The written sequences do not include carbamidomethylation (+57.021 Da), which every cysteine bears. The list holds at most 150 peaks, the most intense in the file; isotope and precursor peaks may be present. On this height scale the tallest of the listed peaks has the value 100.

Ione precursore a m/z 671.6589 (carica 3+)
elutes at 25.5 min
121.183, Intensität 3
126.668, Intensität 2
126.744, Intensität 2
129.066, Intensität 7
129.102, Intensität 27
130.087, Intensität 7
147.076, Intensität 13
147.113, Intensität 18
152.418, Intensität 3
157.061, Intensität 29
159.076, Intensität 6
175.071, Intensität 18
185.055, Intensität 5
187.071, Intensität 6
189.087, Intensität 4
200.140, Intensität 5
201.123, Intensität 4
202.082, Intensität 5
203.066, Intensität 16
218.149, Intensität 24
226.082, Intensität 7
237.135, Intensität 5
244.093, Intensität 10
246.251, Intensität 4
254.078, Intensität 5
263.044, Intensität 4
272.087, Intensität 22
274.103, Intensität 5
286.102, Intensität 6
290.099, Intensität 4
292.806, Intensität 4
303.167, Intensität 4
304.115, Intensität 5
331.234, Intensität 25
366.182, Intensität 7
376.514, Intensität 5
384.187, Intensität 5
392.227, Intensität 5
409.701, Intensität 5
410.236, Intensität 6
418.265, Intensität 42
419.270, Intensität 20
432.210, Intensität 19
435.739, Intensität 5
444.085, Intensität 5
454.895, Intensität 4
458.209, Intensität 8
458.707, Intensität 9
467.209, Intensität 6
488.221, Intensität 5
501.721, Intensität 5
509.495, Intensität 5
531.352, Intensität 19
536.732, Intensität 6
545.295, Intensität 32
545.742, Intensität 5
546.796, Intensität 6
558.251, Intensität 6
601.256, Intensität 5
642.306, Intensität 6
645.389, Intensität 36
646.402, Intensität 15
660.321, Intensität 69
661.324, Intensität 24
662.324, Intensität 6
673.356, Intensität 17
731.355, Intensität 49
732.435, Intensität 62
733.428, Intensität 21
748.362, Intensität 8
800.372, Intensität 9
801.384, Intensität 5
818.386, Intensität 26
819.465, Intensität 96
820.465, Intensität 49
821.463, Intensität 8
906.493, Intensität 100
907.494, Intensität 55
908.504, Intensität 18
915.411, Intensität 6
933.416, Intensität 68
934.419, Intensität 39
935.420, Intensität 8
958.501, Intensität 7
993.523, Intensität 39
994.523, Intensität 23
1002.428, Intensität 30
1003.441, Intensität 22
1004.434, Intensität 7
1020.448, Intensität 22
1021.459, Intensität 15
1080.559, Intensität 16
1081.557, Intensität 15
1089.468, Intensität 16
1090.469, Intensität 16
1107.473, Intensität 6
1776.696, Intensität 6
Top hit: KSSELDASDSSSSSNLSLAK
Assignment confidence: high, 99%
Modifications: none | Elemental formula: C80H137N23O37 | Theoretical neutral mass: 2011.9546 Da | Error: +0.1 ppm | Bonds covered: 17 of 19 | Organism: Homo sapiens | Observed mass: 2011.955 Da | Stretches of unproven order: K1-S3
Ion assignments: y1+ +K (147.11); y2+ +A (218.15); y3+ +L (331.23); y4+ +S (418.27); y5+ +L (531.35); y6+ +N (645.39); y7+ +S (732.44); y8+ +S (819.47); y8++ (410.24); y9+ +S (906.49); y10+ +S (993.52); y11+ +S (1080.56); b3+ +KSS (303.17); b4+ +E (432.21); b5+ +L (545.30); b6+ +D (660.32); b7+ +A (731.36); b7++ (366.18); b8+ +S (818.39); b8++ (409.70); b9+ +D (933.42); b9++ (467.21); b10+ +S (1020.45); b11+ +S (1107.47); y1-H2O+ (129.10); y1-NH3+ (130.09); y2-H2O+ (200.14); y2-NH3+ (201.12); b6-H2O+ (642.31); b8-H2O+ (800.37); b9-H2O+ (915.41); b9-H2O++ (458.21); b9-NH3++ (458.71); b10-H2O+ (1002.43); b10-H2O++ (501.72); b11-H2O+ (1089.47); int(SS-CO) (147.08); int(SS-H2O) (157.06); int(AS) (159.08); int(SS) (175.07); int(SD-H2O) (185.06); int(DA) (187.07); int(SN) (202.08); int(SD) (203.07); int(SDS-H2O) (272.09); int(DAS) (274.10); int(SSE-H2O) (286.10); int(SDS) (290.10); int(SSE) (304.12); y4+ isotope (419.27); b6+ isotope (661.32); b6+ 2nd isotope (662.32); y8+ isotope (820.47); y8+ 2nd isotope (821.46); y9+ isotope (907.49); y9+ 2nd isotope (908.50); b9+ isotope (934.42); b9+ 2nd isotope (935.42); y10+ isotope (994.52); b10+ isotope (1021.46); y11+ isotope (1081.56); b11-H2O+ isotope (1090.47)

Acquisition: Species: Homo sapiens. Protein cleavage by trypsin. Method used for fragmentation: HCD.